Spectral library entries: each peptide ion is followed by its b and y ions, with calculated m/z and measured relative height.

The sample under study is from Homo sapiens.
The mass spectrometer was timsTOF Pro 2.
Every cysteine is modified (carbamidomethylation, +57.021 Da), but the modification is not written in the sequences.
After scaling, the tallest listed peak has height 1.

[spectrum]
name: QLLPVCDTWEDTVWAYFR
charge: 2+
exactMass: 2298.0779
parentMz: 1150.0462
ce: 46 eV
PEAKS
322.187: 1.00 "y2+"
355.234: 0.60 "b3+"
452.287: 0.21 "b4+"
485.251: 0.44 "y3+"
551.355: 0.25 "b5+"
556.288: 0.47 "y4+"
742.367: 0.79 "y5+"
942.483: 0.53 "y7+"
1113.540: 0.21 "b9+"
1372.632: 0.77 "y10+"
1473.680: 0.19 "y11+"

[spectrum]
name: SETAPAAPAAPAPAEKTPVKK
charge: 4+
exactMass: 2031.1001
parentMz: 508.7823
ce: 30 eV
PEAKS
236.168: 1.00 "y4++"
275.208: 0.38 "y2+"
318.130: 0.45 "b3+"
389.167: 0.13 "b4+"
450.779: 0.24 "y8++"
471.329: 0.83 "y4+"
486.219: 0.11 "b5+"
499.306: 0.74 "y9++"
534.824: 0.24 "y10++"
557.257: 0.45 "b6+"
572.377: 0.41 "y5+"
583.351: 0.97 "y11++"
618.869: 0.53 "y12++"
628.294: 0.13 "b7+"
654.388: 0.41 "y13++"
700.472: 0.69 "y6+"
702.914: 0.52 "y14++"
829.514: 0.77 "y7+"
900.551: 0.31 "y8+"
997.604: 0.24 "y9+"
1068.641: 0.28 "y10+"
1165.694: 0.13 "y11+"

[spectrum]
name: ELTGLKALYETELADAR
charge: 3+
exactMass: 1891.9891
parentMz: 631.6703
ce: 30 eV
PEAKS
243.134: 0.12 "b2+"
246.156: 0.32 "y2+"
361.183: 0.35 "y3+"
388.201: 0.30 "y7++"
432.220: 0.60 "y4+"
534.254: 0.37 "y9++"
545.304: 0.84 "y5+"
610.332: 0.24 "b11++"
674.347: 1.00 "y6+"
690.362: 0.30 "y12++"
713.419: 0.11 "b7+"
746.904: 0.09 "y13++"
766.914: 0.24 "b14++"
775.394: 0.57 "y7+"
775.415: 0.19 "y14++"
825.938: 0.27 "y15++"
826.503: 0.43 "b8+"
904.437: 0.19 "y8+"
989.567: 0.24 "b9+"
1067.500: 0.20 "y9+"
1118.609: 0.22 "b10+"
1180.584: 0.09 "y10+"
1251.622: 0.35 "y11+"
1348.699: 0.43 "b12+"

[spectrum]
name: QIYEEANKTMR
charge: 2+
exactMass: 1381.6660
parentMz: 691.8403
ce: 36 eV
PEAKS
405.213: 0.26 "b3+"
407.207: 0.14 "y3+"
534.256: 0.49 "b4+"
535.302: 0.28 "y4+"
649.345: 1.00 "y5+"
720.382: 0.35 "y6+"
849.425: 0.13 "y7+"
978.467: 0.40 "y8+"
1141.531: 0.53 "y9+"
1254.615: 0.14 "y10+"

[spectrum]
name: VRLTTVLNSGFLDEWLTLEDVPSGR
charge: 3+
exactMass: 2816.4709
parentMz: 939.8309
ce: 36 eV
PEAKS
232.140: 0.29 "y2+"
319.172: 1.00 "y3+"
416.225: 0.81 "y4+"
470.309: 0.32 "b4+"
515.294: 0.20 "y5+"
521.306: 0.09 "b10++"
594.840: 0.09 "b11++"
630.321: 0.38 "y6+"
651.382: 0.23 "b12++"
670.425: 0.38 "b6+"
759.363: 0.47 "y7+"
773.417: 0.60 "b14++"
783.509: 0.41 "b7+"
866.457: 0.22 "b15++"
872.447: 0.09 "y8+"
897.552: 0.20 "b8+"
922.999: 0.46 "b16++"
973.495: 0.10 "y9+"
973.523: 0.33 "b17++"
1017.992: 0.19 "y18++"
1041.605: 0.09 "b10+"
1086.579: 0.19 "y10+"
1094.586: 0.23 "b19++"
1152.099: 0.38 "b20++"
1201.634: 0.41 "b21++"
1272.658: 0.36 "y11+"
1401.701: 0.38 "y12+"
1416.785: 0.50 "b13+"
1516.728: 0.37 "y13+"
1545.827: 0.10 "b14+"

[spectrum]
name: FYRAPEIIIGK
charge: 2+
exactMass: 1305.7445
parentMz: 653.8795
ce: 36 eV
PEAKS
204.134: 0.78 "y2+"
311.139: 0.20 "b2+"
317.218: 0.26 "y3+"
430.302: 0.49 "y4+"
467.240: 0.77 "b3+"
764.373: 1.00 "b6+"
769.482: 0.19 "y7+"
877.457: 0.59 "b7+"
990.541: 0.48 "b8+"
1103.625: 0.56 "b9+"
1159.683: 0.25 "y10+"
1160.646: 0.26 "b10+"

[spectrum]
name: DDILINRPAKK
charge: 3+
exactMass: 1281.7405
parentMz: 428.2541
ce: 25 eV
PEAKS
344.145: 0.11 "b3+"
413.767: 0.61 "y7++"
443.298: 0.23 "y4+"
470.309: 0.79 "y8++"
526.851: 1.00 "y9++"
584.364: 0.11 "y10++"
713.442: 0.78 "y6+"
826.526: 0.68 "y7+"
939.610: 0.61 "y8+"

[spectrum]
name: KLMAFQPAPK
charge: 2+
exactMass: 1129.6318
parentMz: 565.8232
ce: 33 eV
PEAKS
244.166: 0.81 "y2+"
315.203: 0.95 "y3+"
373.227: 0.49 "b3+"
412.255: 1.00 "y4+"
444.264: 0.33 "b4+"
540.314: 0.42 "y5+"
591.332: 0.55 "b5+"
687.382: 0.27 "y6+"
719.391: 0.81 "b6+"
758.420: 0.59 "y7+"
816.444: 0.30 "b7+"
889.460: 0.47 "y8+"
1002.544: 0.31 "y9+"

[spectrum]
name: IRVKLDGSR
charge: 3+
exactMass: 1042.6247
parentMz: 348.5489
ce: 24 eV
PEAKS
262.151: 0.37 "y2+"
270.192: 0.58 "b2+"
305.724: 1.00 "b5++"
319.172: 0.47 "y3+"
369.261: 0.26 "b3+"
434.199: 0.56 "y4+"
497.356: 0.30 "b4+"
547.283: 0.44 "y5+"

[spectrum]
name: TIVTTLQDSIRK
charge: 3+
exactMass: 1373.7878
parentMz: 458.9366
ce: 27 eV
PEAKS
215.139: 0.50 "b2+"
373.711: 0.11 "y6++"
416.298: 0.20 "y3+"
430.253: 0.52 "y7++"
480.777: 0.50 "y8++"
503.330: 0.80 "y4+"
531.301: 0.71 "y9++"
580.835: 0.36 "y10++"
618.357: 1.00 "y5+"
746.416: 0.99 "y6+"
859.500: 0.24 "y7+"
960.547: 0.28 "y8+"
1061.595: 0.56 "y9+"

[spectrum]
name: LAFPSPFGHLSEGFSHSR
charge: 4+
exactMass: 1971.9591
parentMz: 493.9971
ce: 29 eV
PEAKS
399.210: 0.84 "y3+"
486.242: 0.56 "y4+"
578.778: 0.96 "y10++"
690.332: 1.00 "y6+"
819.374: 0.22 "y7+"
906.406: 0.90 "y8+"
1019.490: 0.80 "y9+"

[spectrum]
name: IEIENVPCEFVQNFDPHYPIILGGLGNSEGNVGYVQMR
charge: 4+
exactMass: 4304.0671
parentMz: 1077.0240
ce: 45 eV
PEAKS
306.159: 0.36 "y2+"
434.218: 1.00 "y3+"
533.286: 0.38 "y4+"
599.304: 0.33 "b5+"
698.372: 0.15 "b6+"
753.371: 0.91 "y6+"
989.015: 0.36 "y19++"
1152.547: 0.38 "y10+"
1239.579: 0.33 "y11+"
1278.117: 0.77 "b21++"

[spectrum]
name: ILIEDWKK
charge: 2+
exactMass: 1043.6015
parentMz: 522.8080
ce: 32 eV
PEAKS
227.175: 0.25 "b2+"
275.208: 0.42 "y2+"
461.287: 0.68 "y3+"
576.314: 0.38 "y4+"
584.329: 0.54 "b5+"
705.357: 0.83 "y5+"
818.441: 1.00 "y6+"
931.525: 0.74 "y7+"

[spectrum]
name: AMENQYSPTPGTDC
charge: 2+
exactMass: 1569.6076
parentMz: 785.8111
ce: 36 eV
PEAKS
294.075: 0.16 "y2+"
332.127: 0.17 "b3+"
395.123: 0.14 "y3+"
452.145: 0.15 "y4+"
549.197: 1.00 "y5+"
574.229: 0.12 "b5+"
650.245: 0.07 "y6+"
747.298: 0.26 "y7+"
824.324: 0.21 "b7+"
834.330: 0.32 "y8+"
1022.425: 0.07 "b9+"